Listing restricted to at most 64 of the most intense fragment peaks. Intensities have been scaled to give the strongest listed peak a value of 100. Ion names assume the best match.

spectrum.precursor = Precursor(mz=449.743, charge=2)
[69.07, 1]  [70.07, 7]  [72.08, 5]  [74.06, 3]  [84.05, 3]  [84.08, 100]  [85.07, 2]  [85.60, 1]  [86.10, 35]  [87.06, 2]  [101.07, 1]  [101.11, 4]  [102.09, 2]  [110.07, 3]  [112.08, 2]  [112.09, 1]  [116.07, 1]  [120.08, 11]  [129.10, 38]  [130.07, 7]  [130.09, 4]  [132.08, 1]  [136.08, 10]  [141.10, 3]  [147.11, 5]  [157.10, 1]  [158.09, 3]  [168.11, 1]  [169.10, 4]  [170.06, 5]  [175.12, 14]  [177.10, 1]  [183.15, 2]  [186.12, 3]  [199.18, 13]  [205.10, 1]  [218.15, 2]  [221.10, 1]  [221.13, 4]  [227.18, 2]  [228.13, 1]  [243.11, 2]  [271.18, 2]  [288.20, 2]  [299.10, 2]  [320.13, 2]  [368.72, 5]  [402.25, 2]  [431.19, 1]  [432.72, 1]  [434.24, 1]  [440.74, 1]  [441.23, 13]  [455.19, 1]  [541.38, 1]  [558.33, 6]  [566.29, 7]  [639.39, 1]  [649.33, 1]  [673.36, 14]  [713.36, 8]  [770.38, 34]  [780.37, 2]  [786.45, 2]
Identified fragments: 84.08 [immonium K-NH3] | 86.10 [immonium L/I] | 101.11 [a1] | 112.09 [immonium R-NH3] | 120.08 [immonium F] | 136.08 [immonium Y] | 158.09 [y1-NH3] | 168.11 [b2-H2O] | 169.10 [b2-NH3] | 175.12 [y1] | 186.12 [b2] | 271.18 [y2-NH3] | 288.20 [y2] | 320.13 [internal-GFD] | 431.19 [b4-NH3] | 434.24 [y3-NH3] | 440.74 [p-H2O^2] | 441.23 [p-NH3^2] | 566.29 [y4] | 713.36 [y5] | 770.38 [y6]
Likeliest peptide: KGFDYLR [0.99]
Molecular formula: C42H63N11O11 | Calculated monoisotopic mass: 897.4709 Da | Intensity explained: 61% | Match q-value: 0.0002 | Taxon: Segatella baroniae | Stretches of unproven order: D4-Y5

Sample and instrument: Biological source: Segatella baroniae B14. Sample conditions: strain: B14; material: cells; medium: M2-B. The proteins underwent trypsin digestion. Mass spectrometer: Q Exactive HF. Fragmentation method: HCD.